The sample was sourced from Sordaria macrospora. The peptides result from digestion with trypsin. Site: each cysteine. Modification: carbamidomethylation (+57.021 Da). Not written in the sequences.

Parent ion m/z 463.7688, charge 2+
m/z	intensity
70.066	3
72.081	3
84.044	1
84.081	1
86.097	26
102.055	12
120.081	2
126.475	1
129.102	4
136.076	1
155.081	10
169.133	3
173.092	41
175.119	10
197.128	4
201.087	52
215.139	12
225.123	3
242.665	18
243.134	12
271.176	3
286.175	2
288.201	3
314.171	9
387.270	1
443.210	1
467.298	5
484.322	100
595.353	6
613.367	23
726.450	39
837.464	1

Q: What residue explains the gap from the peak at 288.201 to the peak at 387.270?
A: Peak-to-peak difference 99.069; matches valine (V), residue mass 99.068.

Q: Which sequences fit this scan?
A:
  AELEPVLR | near certain, 99%

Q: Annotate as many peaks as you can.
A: 484.322 y4, 201.087 b2, 173.092 a2, 726.450 y6, 86.097 Imm-L/I, 613.367 y5, 242.665 y4++, 102.055 Imm-E, 243.134 int. EL, 215.139 int. EL-CO, 175.119 y1, 314.171 b3, 595.353 y5-H2O, 467.298 y4-NH3, 197.128 int. PV, 288.201 y2, 70.066 Imm-P, 169.133 int. PV-CO, 225.123 int. EL-H2O, 72.081 Imm-V, 271.176 y2-NH3, 286.175 a3, 443.210 b4, 84.044 Imm-E-H2O, 387.270 y3

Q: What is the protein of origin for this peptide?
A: ATP-dependent bile acid permease (SMACR_03122, A0A8S8ZWK8), residues 1400 to 1407.

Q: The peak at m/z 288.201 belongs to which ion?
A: Peak at m/z 288.201, assigned y2: the last 2 residues (LR), charge 1+.

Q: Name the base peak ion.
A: mz=484.322; ion=y4; description=the last 4 residues (PVLR), charge 1+